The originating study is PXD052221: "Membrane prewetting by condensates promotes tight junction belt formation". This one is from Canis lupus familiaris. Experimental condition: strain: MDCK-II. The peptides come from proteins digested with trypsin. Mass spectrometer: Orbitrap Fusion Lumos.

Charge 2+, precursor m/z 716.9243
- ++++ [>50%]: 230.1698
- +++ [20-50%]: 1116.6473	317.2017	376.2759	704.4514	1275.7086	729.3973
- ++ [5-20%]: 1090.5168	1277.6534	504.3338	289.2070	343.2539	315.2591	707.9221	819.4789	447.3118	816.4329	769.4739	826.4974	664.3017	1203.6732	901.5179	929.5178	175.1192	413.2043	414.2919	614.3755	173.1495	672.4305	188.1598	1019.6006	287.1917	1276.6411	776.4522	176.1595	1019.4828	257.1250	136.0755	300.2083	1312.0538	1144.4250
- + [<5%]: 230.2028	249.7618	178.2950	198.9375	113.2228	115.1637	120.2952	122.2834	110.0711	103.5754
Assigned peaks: y1 (376.28), y2 (504.33), y4 (704.45), y5 (819.48), y7 (1019.60), y8 (1116.65), b1 (317.20), b4 (614.38), b5 (729.40), b6 (816.43), b7 (929.52), a1 (289.21), a7 (901.52), prec-H2O++ (707.92), internal PSID (413.20), cleaved tag (230.17)
Best hit: [+229.1629]-SPSIDSIQK[+229.1629] - 0.99
Modified residues: a TMT 6/10/11-plex tag on the N-terminus and a TMT 6/10/11-plex tag on K9 | Molecular formula: C57[13C]8H111N13[15N]2O20 | Theoretical neutral mass: 1431.8339 Da | Precursor mass error: +0.1 ppm | Backbone bonds with an ion: 7 of 8 | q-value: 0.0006 | Source protein: Plakophilin 4 (PKP4, A0A8P0TC61) | Species: Canis lupus | Order not fixed by the main ion series: S3-I4